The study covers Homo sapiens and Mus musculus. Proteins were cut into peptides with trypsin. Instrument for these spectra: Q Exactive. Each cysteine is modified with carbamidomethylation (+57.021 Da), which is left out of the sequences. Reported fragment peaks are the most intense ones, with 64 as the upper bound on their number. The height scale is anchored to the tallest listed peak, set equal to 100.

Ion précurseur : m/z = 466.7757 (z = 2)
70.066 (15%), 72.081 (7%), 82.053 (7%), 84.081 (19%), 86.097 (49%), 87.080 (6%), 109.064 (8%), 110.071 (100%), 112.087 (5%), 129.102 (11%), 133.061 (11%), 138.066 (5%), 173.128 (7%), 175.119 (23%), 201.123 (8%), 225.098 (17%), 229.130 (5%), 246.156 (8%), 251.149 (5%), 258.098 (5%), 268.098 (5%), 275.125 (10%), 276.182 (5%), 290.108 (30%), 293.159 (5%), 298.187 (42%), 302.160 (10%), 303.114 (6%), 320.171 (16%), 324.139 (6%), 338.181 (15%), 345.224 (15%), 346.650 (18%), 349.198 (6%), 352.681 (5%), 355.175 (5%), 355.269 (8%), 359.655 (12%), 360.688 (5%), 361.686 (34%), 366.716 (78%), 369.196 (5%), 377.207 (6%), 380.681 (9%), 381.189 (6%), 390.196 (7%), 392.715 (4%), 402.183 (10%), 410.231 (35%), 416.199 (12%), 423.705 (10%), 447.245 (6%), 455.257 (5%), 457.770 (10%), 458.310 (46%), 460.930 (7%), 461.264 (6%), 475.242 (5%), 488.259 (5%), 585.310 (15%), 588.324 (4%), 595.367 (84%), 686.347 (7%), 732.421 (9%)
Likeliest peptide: LSHHLVAR (0.99)
Mods: none; Monoisotopic mass: 931.5352 Da; Measured neutral mass: 931.537 Da
Assigned peaks: 72.081 = imm V; 86.097 = imm L/I; 110.071 = imm H; 112.087 = imm R-NH3; 173.128 = a2+; 175.119 = y1+; 201.123 = b2+; 225.098 = internal-SH; 229.130 = y2-NH3+; 246.156 = y2+; 251.149 = internal-HL; 275.125 = internal-HH; 298.187 = y5++; 320.171 = b3-H2O+; 338.181 = b3+; 345.224 = y3+; 366.716 = y6++; 410.231 = y7++; 447.245 = a4+; 457.770 = prec-H2O++; 458.310 = y4+; 475.242 = b4+; 588.324 = b5+; 595.367 = y5+; 732.421 = y6+